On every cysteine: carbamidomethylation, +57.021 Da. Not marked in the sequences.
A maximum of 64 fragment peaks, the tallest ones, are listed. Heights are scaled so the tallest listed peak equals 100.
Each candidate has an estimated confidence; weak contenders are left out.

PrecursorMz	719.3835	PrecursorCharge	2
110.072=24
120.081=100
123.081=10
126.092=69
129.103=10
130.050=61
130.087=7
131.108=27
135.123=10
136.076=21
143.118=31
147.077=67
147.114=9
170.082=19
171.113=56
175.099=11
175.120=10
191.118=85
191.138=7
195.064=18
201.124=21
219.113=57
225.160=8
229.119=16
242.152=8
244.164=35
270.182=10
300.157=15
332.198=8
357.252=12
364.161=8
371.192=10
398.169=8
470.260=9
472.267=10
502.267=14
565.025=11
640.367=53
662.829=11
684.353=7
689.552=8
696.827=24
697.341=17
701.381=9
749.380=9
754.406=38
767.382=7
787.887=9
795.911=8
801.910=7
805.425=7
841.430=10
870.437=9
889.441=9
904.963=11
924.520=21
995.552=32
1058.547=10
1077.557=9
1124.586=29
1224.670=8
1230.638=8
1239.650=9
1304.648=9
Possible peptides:
1. VAVEAK(+86.00)NPADLPK, near certain, 99%
PTMs: malonylation on K6; Theoretical neutral mass: 1436.7511 Da; Error: +0.9 ppm; Share of listed intensity explained: 24%; Source protein: Elongation factor 2 (Eef2, P58252); Residues: 507-519; Order not shown by the fragments: V1-A2, E4-A5, P8-D10
Ions assigned: y1 (147.114), y2 (244.164), y3 (357.252), y6 (640.367), y7 (754.406), b2 (171.113), b3 (270.182), b5 (470.260), b6 (684.353), y1-18 (129.103), y1-17 (130.087), a2 (143.118), internal AVE (300.157), internal AVEA (371.192), internal NPAD (398.169)

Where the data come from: Species: Mus musculus. Protease for the digest: trypsin. Measured on Orbitrap Exploris 480 (HCD).